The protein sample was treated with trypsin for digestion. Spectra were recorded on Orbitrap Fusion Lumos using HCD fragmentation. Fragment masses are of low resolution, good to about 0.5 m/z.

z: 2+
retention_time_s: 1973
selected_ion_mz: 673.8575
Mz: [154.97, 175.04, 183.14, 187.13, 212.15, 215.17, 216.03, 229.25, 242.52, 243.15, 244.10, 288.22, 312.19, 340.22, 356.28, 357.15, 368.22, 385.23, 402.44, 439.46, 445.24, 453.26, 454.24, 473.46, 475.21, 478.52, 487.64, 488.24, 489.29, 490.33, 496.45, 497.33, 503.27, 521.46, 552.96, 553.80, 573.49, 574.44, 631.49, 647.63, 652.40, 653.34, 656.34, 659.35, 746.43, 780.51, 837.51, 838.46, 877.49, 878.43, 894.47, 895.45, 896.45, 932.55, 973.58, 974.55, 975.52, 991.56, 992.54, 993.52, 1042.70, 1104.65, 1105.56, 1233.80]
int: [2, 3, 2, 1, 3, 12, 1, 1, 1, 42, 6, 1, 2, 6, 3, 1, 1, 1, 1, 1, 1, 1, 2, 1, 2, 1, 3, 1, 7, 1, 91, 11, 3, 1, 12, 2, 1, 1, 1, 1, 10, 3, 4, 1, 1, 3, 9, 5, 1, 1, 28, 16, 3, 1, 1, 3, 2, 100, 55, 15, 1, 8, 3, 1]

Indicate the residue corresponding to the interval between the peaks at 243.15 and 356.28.
Spacing 113.13 -> leucine or isoleucine (L/I), residue mass 113.08.

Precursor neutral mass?
Computed: 1345.700 Da. Method: (m/z − 1.00728) × 2.

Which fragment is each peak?
175.04 → y1 +R
489.29 → y4 +SNL
652.40 → y5 +Y
780.51 → y6 +Q
837.51 → y7 +G
894.47 → y8 +G
991.56 → y9 +P
496.45 → y9^2+
1104.65 → y10 +I
552.96 → y10^2+
243.15 → b2 +LE
356.28 → b3 +I
974.55 → y9-17
215.17 → a2
490.33 → y4 13C
653.34 → y5 13C
838.46 → y7 13C
895.45 → y8 13C
975.52 → y9-17 13C
992.54 → y9 13C
1105.56 → y10 13C

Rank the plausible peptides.
LEIPGGQYSNLR [99%]